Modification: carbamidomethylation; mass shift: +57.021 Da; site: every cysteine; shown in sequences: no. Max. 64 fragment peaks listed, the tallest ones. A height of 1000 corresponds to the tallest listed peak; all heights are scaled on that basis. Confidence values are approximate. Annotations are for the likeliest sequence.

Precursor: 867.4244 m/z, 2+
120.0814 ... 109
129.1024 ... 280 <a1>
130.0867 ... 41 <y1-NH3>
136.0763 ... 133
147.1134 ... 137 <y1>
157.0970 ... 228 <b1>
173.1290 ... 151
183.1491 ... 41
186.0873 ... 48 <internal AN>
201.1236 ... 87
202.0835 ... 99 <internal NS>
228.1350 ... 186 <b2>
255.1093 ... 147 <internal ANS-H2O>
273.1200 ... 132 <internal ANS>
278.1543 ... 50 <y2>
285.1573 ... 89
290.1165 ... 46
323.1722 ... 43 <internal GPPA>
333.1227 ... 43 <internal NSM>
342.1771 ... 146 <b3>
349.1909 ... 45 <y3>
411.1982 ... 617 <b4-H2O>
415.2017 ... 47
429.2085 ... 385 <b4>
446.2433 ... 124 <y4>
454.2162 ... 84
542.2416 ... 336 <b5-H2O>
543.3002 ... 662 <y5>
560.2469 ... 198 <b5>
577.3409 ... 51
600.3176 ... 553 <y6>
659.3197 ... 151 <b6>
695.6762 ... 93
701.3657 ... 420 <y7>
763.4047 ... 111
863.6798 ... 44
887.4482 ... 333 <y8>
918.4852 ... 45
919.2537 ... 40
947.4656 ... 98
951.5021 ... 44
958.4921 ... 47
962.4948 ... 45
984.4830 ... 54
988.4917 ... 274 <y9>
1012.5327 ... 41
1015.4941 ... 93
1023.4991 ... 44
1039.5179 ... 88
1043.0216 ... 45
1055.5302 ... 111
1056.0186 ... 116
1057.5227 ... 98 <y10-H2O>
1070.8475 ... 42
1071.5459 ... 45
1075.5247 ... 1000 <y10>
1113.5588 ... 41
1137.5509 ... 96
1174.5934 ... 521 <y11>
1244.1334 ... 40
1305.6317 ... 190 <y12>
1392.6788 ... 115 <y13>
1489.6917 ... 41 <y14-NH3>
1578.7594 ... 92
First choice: [Carbamyl]-IANSMVSTWTGPPAMK, 99%
Mods: carbamylation on the N-terminus
Theoretical neutral mass: 1732.8277 Da
Intensity explained: 76%
Backbone bonds with an ion: 15 of 15
Taxon: Homo sapiens
Neutral mass: 1732.834 Da

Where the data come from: Sample organism: Homo sapiens. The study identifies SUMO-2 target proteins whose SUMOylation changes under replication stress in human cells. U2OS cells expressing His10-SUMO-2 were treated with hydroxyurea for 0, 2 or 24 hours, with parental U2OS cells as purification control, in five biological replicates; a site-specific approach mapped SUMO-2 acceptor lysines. Conditions of this sample: strain: U2OS; treatment: hydroxyurea; time: 24 h; extract: His10-SUMO-2 conjugate purification (denaturing). The protease here was trypsin. The fragments were produced by HCD.